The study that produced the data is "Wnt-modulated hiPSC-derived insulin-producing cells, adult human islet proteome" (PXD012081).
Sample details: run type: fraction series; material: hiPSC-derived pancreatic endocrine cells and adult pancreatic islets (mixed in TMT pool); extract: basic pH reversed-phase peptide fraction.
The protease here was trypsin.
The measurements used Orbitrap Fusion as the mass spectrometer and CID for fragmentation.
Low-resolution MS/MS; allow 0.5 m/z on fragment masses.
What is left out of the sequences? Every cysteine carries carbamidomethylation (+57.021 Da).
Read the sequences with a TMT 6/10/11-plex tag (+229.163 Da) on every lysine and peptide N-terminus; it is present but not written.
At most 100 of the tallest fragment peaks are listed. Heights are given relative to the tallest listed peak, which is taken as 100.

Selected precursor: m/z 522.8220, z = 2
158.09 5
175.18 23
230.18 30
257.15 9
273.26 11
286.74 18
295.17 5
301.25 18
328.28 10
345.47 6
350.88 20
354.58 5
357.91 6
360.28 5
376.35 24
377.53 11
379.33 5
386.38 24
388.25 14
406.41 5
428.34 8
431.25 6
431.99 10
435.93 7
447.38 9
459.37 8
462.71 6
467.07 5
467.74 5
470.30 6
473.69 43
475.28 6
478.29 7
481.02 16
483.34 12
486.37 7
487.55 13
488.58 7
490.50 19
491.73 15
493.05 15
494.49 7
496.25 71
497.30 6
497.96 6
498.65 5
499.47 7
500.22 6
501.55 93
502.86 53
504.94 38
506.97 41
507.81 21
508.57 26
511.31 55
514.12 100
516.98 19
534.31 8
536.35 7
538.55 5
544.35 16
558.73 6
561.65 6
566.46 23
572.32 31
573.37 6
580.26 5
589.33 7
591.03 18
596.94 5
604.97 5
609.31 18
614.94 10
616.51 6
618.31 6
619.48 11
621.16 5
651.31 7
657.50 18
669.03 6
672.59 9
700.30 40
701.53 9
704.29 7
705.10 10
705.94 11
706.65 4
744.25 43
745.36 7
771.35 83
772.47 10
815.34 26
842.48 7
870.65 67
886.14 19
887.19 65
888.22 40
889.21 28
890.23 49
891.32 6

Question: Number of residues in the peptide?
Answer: A total of 8 residues.

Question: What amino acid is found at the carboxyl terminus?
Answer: Arginine, i.e. R.

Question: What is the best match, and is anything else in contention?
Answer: ASIAQAVR (99%)

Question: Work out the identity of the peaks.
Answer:
175.18	y_1
544.35	y_5
657.50	y_6
744.25	y_7
301.25	b_1
388.25	b_2
501.55	b_3
572.32	b_4
700.30	b_5
771.35	b_6
870.65	b_7
158.09	y_1-17
257.15	y_2-17
328.28	y_3-17
483.34	b_3-18
273.26	a_1
360.28	a_2
514.12	precursor-18^2
573.37	b_4+i
745.36	y_7+i
772.47	b_6+i